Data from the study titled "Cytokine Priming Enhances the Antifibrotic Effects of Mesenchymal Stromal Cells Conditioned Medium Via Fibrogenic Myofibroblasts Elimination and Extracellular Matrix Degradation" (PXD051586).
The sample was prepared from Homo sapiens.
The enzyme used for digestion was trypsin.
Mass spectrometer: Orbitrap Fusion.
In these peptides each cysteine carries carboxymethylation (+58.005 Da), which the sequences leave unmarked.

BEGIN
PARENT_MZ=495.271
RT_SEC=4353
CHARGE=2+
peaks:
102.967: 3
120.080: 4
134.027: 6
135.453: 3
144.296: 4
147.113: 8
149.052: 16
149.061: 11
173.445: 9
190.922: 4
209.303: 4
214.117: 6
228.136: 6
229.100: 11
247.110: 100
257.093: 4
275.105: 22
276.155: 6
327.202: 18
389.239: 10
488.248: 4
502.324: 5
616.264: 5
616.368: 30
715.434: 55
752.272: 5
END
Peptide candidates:
1) CLVNLIEK [99%]
Chemical formula: C43H76N10O14S | Calculated monoisotopic mass: 988.5263 Da | Share of listed intensity explained: 77% | Backbone bonds with an ion: 6 of 7 | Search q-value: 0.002 | Measured neutral mass: 988.527 Da | Stretches of unproven order: C1-L2
Explained peaks: a1 = 134.03, y1 = 147.11, VN internal = 214.12, NL internal = 228.14, a2 = 247.11, b2-H2O = 257.09, b2 = 275.11, y2 = 276.16, LVN internal = 327.20, y3 = 389.24, y4 = 502.32, y5 = 616.37, y6 = 715.43